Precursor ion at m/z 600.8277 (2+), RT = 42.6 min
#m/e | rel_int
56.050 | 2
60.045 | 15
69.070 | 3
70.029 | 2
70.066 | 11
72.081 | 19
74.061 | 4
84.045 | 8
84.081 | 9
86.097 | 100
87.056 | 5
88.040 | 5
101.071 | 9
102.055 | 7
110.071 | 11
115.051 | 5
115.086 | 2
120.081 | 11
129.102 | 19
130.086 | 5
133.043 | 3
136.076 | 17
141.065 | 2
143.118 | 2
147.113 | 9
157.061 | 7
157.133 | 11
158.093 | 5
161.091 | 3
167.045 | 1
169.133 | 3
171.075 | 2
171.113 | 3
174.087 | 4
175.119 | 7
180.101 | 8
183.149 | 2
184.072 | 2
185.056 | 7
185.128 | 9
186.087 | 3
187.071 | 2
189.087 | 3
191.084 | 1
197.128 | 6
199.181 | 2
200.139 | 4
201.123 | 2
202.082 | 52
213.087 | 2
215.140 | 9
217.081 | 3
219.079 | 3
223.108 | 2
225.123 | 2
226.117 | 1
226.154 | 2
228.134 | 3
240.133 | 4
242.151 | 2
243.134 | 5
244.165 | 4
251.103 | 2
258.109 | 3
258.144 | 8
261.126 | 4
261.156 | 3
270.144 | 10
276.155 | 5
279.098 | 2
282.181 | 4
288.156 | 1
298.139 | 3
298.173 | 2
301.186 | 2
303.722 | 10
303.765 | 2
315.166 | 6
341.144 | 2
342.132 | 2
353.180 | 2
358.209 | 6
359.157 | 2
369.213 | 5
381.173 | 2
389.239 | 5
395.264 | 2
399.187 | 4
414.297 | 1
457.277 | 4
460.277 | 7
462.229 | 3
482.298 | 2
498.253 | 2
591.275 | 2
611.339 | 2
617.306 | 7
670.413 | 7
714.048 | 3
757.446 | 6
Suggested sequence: SNLESPIAIEK
Conf.: 0.99
Modifications: none
Formula: C52H89N13O19
Calculated mass: 1199.6398 Da
Precursor error: +0.9 ppm
Explained intensity: 58%
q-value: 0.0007
Neutral mass: 1199.641 Da
Specificity: one end was not made by the enzyme
Peak assignments:
m/z 60.045: a1
m/z 70.066: Imm-P
m/z 84.045: Imm-E-H2O
m/z 84.081: Imm-K-NH3
m/z 86.097: Imm-L/I
m/z 87.056: Imm-N
m/z 102.055: Imm-E
m/z 129.102: y1-H2O
m/z 130.086: y1-NH3
m/z 147.113: y1
m/z 157.133: int. IA-CO
m/z 174.087: a2
m/z 184.072: b2-H2O
m/z 185.056: b2-NH3
m/z 185.128: int. IA
m/z 189.087: int. ES-CO
m/z 200.139: int. NL-CO
m/z 202.082: b2
m/z 215.140: int. LE-CO
m/z 217.081: int. ES
m/z 225.123: int. LE-H2O
m/z 228.134: int. NL
m/z 243.134: int. LE
m/z 258.144: y2-H2O
m/z 276.155: y2
m/z 282.181: int. PIA
m/z 298.139: b3-NH3
m/z 315.166: b3
m/z 369.213: int. SPIA
m/z 389.239: y3
m/z 395.264: int. PIAI
m/z 460.277: y4
m/z 670.413: y6
m/z 757.446: y7

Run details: Biological source: Fructobacillus tropaeoli. Cleaved with trypsin. Mass spectrometer Q Exactive HF, fragmentation HCD.